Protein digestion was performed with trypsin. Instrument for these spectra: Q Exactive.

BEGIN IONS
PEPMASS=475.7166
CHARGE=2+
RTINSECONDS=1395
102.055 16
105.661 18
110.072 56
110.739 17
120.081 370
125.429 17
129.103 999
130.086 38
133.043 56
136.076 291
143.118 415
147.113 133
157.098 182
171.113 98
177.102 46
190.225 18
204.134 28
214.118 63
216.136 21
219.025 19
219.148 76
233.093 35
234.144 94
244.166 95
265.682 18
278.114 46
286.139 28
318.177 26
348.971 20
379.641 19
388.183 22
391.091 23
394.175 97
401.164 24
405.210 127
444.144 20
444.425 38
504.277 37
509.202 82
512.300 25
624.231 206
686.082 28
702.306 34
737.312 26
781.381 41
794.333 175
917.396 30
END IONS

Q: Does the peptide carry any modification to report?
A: Yes, it is modified: carbamidomethylation on C7.

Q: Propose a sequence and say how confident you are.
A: GVGIDDC[Carbamidomethyl]SK, 99%

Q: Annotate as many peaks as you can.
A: 147.113 y1, 234.144 y2, 394.175 y3, 509.202 y4, 624.231 y5, 737.312 y6, 794.333 y7, 157.098 b2, 214.118 b3, 130.086 y1-17, 216.136 y2-18, 129.103 a2, 286.139 internal GID, 391.091 internal DDC[Carbamidomethyl], 401.164 internal GIDD, 133.043 imm. C(cam)
Probable second peptide in the scan: AVYNVSNGK (2+), giving 171.113 b2, 204.134 y2, 318.177 y3, 405.210 y4, 504.277 y5, 781.381 y7